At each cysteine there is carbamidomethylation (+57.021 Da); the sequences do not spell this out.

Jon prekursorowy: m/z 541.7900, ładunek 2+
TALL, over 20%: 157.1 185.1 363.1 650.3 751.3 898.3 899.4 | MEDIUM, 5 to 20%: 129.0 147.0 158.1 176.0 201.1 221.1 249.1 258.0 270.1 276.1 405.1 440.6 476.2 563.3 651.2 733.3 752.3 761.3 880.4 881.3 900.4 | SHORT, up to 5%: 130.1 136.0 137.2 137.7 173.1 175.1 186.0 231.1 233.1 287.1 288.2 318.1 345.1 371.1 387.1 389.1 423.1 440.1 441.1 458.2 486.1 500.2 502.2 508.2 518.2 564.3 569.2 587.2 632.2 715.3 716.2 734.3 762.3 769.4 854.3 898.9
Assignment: AIFTSSLSEK
Assignment confidence: 99%
Runners-up: nothing close
Modified residues: none | Chemical formula: C48H79N11O17 | Theoretical neutral mass: 1081.5655 Da | Precursor mass error: -0.1 ppm | Explained intensity: 69% | From protein: Putative secreted protein (Tery_0706, Q118D4) | Protein positions: 147-156 | Observed mass: 1081.565 Da
Interpreted peaks:
y1: 147.0
y2: 276.1
y3: 363.1
y4: 476.2
y5: 563.3
y6: 650.3
y7: 751.3
y8: 898.3
b2: 185.1
y1-H2O: 129.0
y2-H2O: 258.0
y3-H2O: 345.1
y4-H2O: 458.2
y6-H2O: 632.2
y7-H2O: 733.3
y8-H2O: 880.4
b5-H2O: 502.2
a2: 157.1
a4: 405.1
y5 M+1: 564.3
y6 M+1: 651.2
y7 M+1: 752.3
y8-H2O M+1: 881.3

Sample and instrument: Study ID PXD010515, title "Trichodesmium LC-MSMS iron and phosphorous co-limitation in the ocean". Sample: Trichodesmium erythraeum IMS101. Experimental condition: strain: IMS101. Proteolysis: trypsin. Spectra from Orbitrap Fusion. Fragment masses are of low resolution, good to about 0.5 m/z.